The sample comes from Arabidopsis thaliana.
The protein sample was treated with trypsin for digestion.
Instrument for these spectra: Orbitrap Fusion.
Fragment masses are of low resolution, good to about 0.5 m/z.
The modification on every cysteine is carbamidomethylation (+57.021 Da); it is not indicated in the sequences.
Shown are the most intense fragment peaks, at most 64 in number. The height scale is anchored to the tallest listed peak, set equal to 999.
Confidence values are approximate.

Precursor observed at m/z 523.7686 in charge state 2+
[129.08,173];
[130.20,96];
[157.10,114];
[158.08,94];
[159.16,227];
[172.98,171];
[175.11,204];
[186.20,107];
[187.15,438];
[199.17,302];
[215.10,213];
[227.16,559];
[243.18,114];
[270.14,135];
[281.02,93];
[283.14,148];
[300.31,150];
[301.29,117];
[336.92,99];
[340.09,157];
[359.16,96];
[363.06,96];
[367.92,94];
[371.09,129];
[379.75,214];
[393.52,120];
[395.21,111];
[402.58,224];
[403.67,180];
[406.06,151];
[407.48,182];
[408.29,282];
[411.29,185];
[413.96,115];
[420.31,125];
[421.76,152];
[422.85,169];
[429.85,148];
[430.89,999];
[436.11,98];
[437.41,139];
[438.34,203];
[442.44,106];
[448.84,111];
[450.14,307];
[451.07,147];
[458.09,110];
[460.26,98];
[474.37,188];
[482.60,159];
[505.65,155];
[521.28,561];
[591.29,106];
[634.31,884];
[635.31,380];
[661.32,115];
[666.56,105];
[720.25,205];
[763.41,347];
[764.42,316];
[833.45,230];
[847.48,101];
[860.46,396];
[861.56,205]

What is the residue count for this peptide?
A total of 10 residues.

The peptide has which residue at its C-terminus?
Arginine (R)

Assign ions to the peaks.
430.89: y8 2+
634.31: y6
521.28: y5
187.15: b2
860.46: y8
635.31: y6 isotope
763.41: y7
450.14: y4
159.16: a2
215.10: y2-NH3
861.56: y8 isotope
175.11: y1
474.37: y9 2+
157.10: y1-H2O
395.21: b4-H2O

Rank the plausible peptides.
1. VSPELASMGR [99%]

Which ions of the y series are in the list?
y1, y4, y5, y6, y7, y8 and y9.

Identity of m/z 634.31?
m/z 634.31 corresponds to y6, i.e. the last 6 residues (LASMGR), charge 1+.

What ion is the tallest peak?
Ion: y8 2+. m/z: 430.89. Corresponds to the last 8 residues (PELASMGR), charge 2+.

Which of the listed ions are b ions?
b2.